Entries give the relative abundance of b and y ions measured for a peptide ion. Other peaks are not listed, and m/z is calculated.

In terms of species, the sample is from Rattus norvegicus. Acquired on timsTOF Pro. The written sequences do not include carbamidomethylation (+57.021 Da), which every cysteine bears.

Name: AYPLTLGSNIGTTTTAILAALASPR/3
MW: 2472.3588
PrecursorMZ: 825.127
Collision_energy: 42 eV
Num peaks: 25
272.166 255 y5 2+
332.160 304 b3
359.204 348 y3
430.241 495 y4
445.245 211 b4
456.287 353 y9 2+
543.325 377 y5
546.292 220 b5
614.362 715 y6
659.376 407 b6
685.399 387 y7
716.398 171 b7
722.412 289 y15 2+
778.954 240 y16 2+
798.483 999 y8
803.430 284 b8
911.567 338 y9
917.473 122 b9
982.604 211 y10
1030.557 245 b10
1083.652 455 y11
1087.578 196 b11
1188.626 309 b12
1443.817 279 y15
1562.806 358 b16

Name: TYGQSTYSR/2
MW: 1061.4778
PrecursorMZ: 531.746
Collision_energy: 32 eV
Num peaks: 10
262.151 86 y2
265.118 150 b2
322.140 44 b3
425.214 61 y3
450.198 78 b4
526.262 105 y4
613.294 226 y5
741.353 162 y6
798.374 999 y7
961.437 83 y8

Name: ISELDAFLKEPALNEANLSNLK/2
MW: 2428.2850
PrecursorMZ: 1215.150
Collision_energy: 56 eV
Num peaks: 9
330.166 999 b3
461.272 987 y4
558.277 731 b5
776.383 487 b7
1146.604 536 b10
1186.643 390 y11
1283.695 804 y12
1314.694 305 b12
1541.821 755 b14

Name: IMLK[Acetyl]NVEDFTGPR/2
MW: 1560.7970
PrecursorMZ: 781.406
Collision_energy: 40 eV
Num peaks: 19
245.132 846 b2
272.172 926 y2
329.193 637 y3
358.216 226 b3
430.241 637 y4
528.321 475 b4
577.309 177 y5
642.364 604 b5
692.336 451 y6
741.433 290 b6
821.379 999 y7
870.475 435 b7
920.447 258 y8
985.502 749 b8
1034.490 854 y9
1132.571 467 b9
1204.596 354 y10
1317.680 161 y11
1448.720 516 y12

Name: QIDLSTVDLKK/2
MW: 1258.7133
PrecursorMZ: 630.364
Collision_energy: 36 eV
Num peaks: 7
357.177 999 b3
503.319 637 y4
602.387 955 y5
703.435 922 y6
790.467 637 y7
903.551 198 y8
1018.578 999 y9

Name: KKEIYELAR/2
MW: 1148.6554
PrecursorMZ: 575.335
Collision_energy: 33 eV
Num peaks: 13
246.156 320 y2
257.197 291 b2
359.240 335 y3
386.240 335 b3
488.283 310 y4
499.324 335 b4
651.346 994 y5
662.387 475 b5
764.430 708 y6
791.430 344 b6
893.473 999 y7
975.551 262 b8
1021.568 204 y8

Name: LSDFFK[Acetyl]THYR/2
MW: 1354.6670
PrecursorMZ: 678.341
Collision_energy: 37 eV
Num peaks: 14
316.150 999 b3
338.182 508 y2
463.219 239 b4
475.241 670 y3
576.289 574 y4
610.287 287 b5
746.394 574 y5
780.393 215 b6
881.440 347 b7
893.463 299 y6
1018.499 203 b8
1040.531 191 y7
1155.558 54 y8
1242.590 233 y9

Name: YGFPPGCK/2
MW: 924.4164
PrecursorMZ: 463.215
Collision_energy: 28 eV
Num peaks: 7
221.092 326 b2
364.165 334 y3
368.160 208 b3
461.218 339 y4
558.270 999 y5
705.339 620 y6
762.360 261 y7

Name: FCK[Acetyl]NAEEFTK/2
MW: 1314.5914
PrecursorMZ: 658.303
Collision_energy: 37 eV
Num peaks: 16
248.160 450 y2
308.106 507 b2
395.229 220 y3
478.212 241 b3
524.271 481 y4
592.255 261 b4
653.314 502 y5
663.292 225 b5
724.351 837 y6
792.334 282 b6
838.394 999 y7
921.377 298 b7
1008.500 528 y8
1068.446 141 b8
1168.530 152 y9
1169.493 314 b9